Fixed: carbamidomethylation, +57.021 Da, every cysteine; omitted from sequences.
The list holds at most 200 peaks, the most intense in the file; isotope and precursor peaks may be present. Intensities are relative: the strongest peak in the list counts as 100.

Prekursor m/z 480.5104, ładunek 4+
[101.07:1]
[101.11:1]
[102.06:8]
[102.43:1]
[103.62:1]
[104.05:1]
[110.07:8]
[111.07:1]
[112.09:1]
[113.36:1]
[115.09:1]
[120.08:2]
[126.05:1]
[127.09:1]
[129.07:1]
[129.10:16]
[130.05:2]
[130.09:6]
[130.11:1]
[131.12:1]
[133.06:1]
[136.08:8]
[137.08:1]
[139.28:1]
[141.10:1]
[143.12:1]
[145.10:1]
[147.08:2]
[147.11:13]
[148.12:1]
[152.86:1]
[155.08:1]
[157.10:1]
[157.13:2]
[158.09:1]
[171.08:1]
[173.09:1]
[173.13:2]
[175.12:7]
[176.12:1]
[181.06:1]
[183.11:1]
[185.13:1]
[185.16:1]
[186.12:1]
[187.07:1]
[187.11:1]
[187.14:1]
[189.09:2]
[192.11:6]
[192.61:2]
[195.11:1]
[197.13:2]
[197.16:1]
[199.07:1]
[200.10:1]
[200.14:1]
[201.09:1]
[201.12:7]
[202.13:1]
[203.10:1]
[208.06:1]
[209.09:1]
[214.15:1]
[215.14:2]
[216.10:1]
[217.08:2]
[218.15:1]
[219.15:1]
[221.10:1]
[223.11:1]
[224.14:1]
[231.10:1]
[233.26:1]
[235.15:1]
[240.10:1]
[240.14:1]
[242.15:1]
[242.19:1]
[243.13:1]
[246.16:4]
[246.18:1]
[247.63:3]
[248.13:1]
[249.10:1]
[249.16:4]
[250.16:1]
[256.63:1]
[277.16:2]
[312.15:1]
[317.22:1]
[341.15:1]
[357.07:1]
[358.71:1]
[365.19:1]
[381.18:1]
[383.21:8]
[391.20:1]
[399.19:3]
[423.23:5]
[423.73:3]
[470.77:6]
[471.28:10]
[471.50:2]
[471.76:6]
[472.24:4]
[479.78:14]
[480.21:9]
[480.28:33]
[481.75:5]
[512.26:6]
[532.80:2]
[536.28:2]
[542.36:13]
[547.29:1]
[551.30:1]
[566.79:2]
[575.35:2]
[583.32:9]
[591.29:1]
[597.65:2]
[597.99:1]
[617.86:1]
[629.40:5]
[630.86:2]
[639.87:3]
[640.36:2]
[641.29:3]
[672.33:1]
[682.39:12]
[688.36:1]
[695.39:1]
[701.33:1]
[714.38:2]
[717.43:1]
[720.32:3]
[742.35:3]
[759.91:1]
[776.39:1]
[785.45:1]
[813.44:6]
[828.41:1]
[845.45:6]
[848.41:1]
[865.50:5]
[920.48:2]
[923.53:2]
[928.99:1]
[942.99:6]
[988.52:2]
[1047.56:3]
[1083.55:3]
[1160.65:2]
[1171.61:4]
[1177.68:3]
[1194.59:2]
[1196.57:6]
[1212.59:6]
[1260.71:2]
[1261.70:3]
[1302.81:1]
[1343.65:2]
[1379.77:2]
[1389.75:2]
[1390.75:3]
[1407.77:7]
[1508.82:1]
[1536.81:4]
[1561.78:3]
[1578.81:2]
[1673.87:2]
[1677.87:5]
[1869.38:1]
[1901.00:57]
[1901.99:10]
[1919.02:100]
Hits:
#1 QLVPRRDQALTEEHAR - 0.99
Modified residues: none; Elemental formula: C80H135N29O26; Theoretical neutral mass: 1918.0133 Da; Bonds covered: 11 of 15; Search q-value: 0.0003; Species: Homo sapiens; Measured neutral mass: 1918.012 Da
Assignments:
  101.07 a1
  102.06 Imm-E
  110.07 Imm-H
  111.07 Imm-H 13C
  112.09 Imm-R-NH3
  158.09 y1-NH3
  175.12 y1
  176.12 y1 13C
  192.11 y3++
  192.61 y3++ 13C
  214.15 a2
  224.14 b2-H2O
  242.15 b2
  246.16 y2
  247.63 y4-H2O++
  248.13 y4-H2O++ 13C
  256.63 y4++
  383.21 y3
  512.26 y4
  532.80 b9++
  597.65 y15+++
  597.99 y15+++ 13C
  630.86 b11-H2O++
  639.87 b11++
  641.29 y5
  695.39 b12-H2O++
  742.35 y6
  759.91 b13-H2O++
  865.50 b7
  1047.56 b9-NH3
  1160.65 b10-NH3
  1177.68 b10
  1260.71 b11-H2O
  1261.70 b11-NH3
  1379.77 a12
  1389.75 b12-H2O
  1390.75 b12-NH3
  1407.77 b12
  1508.82 a13
  1536.81 b13
  1561.78 y13-NH3
  1578.81 y13
  1673.87 b14
  1677.87 y14
  1919.02 precursor

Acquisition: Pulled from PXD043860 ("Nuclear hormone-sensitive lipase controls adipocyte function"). Taxon: Homo sapiens. The proteins underwent trypsin digestion. Measured on Q Exactive. The software merged each recognised isotope cluster into one peak at charge 1.